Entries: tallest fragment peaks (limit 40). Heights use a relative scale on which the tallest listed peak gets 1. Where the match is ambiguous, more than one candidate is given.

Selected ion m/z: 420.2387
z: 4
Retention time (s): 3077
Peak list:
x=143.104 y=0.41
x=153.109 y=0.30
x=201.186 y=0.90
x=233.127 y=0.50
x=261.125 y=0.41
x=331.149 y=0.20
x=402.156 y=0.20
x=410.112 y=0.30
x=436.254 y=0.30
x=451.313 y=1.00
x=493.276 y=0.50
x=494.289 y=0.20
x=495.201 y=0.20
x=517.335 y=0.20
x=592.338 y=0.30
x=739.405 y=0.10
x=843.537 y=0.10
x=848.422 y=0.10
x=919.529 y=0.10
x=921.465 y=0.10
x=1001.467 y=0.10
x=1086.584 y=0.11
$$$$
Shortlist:
* (+304.21)-MGVPYC(+45.99)IIK(+304.21)	0.99
Mods: an iTRAQ 8-plex tag on the N-terminus, methylthio (MMTS) blocking on C6 and an iTRAQ 8-plex tag on K9
Molecular formula: C62[13C]14H128N16[15N]2O17S3
Theoretical neutral mass: 1676.9277 Da
Backbone bonds with an ion: 5 of 8
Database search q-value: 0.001
Species: Homo sapiens
Measured neutral mass: 1676.926 Da
Fragment assignments:
m/z 436.254: b1
m/z 451.313: y1
m/z 493.276: b2
m/z 592.338: b3
m/z 1001.467: b6
m/z 1086.584: y6

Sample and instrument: Derived from Homo sapiens. The sample: strain: Calu-3; material: cells. The digesting enzyme was trypsin. Instrument of acquisition: TripleTOF 5600.